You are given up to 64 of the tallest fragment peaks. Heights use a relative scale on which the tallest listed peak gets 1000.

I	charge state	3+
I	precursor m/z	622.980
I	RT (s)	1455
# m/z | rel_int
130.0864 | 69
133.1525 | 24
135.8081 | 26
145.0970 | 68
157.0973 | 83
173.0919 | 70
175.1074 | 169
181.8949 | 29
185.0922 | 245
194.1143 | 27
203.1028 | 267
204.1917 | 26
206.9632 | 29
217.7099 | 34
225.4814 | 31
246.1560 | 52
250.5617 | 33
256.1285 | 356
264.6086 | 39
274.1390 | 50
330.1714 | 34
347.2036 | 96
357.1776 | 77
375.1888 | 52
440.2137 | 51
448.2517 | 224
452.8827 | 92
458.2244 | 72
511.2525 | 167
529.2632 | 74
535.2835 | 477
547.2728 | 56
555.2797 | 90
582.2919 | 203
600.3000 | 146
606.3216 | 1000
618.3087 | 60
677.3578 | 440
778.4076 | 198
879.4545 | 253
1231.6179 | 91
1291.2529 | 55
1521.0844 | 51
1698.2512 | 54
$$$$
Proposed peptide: TTATTAAPTTATTAASTTAR
Confidence: high
Chemical formula: C75H131N23O32
Monoisotopic mass: 1865.9330 Da
Share of listed intensity explained: 79%
Cleavages seen: 13 of 19
Protein: Mucin-like protein 1 (MUCL1, Q96DR8)
Precursor neutral mass: 1865.918 Da
Fragment annotation: y6 (606.3216); y5 (535.2835); y7 (677.3578); b3-H2O (256.1285); b2 (203.1028); y9 (879.4545); b2-H2O (185.0922); y4 (448.2517); y8 (778.4076); a2 (175.1074); b7-H2O (600.3000); y3 (347.2036); y13-H2O (1231.6179); b4-H2O (357.1776); b6-H2O (529.2632); b5-H2O (458.2244); int. TA (173.0919); int. TA-CO (145.0970); b7 (618.3087); b6 (547.2728); y2 (246.1560); b4 (375.1888); b3 (274.1390)

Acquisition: Species of origin: Homo sapiens. These are HCD spectra.